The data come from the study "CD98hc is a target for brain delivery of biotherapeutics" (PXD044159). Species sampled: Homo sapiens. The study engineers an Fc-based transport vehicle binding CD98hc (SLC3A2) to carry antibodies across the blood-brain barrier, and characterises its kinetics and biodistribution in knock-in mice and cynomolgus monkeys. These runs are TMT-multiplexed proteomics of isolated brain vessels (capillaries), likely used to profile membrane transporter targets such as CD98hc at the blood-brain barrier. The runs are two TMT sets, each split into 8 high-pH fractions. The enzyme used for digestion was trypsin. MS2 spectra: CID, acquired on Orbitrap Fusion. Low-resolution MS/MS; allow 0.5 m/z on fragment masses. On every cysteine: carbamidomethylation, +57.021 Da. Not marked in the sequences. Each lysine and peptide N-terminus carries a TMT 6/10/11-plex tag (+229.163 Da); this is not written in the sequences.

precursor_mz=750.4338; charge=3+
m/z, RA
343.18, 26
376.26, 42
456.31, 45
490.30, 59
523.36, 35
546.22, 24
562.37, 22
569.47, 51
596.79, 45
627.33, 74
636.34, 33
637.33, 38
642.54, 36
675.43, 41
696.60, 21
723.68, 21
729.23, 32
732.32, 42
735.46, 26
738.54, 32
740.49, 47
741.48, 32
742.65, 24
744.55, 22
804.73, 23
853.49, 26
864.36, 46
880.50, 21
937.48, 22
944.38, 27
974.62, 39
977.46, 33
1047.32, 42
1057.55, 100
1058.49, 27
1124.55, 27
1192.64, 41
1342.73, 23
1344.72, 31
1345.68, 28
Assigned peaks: 376.26 = y1 +K, 490.30 = y2 +N, 627.33 = y3 +H, 740.49 = y4 +L, 853.49 = y5 +I, 1192.64 = y8 +PEL, 596.79 = y8 2+, 804.73 = y12 2+, 944.38 = b8, 1057.55 = b9 +L, 642.54 = b11 2+ +PE, 880.50 = b15 2+, 937.48 = b16 2+ or y15-H2O 2+, 744.55 = parent-H2O 3+, 1058.49 = b9 iso1
Candidates:
- GAVANAACLPELILHNK 0.99
Modified residues: only the fixed ones
Elemental formula: C94[13C]8H171N25[15N]2O27S
Error: +1.3 ppm
Bonds covered: 9 of 16
Organism: Homo sapiens
Measured neutral mass: 2248.280 Da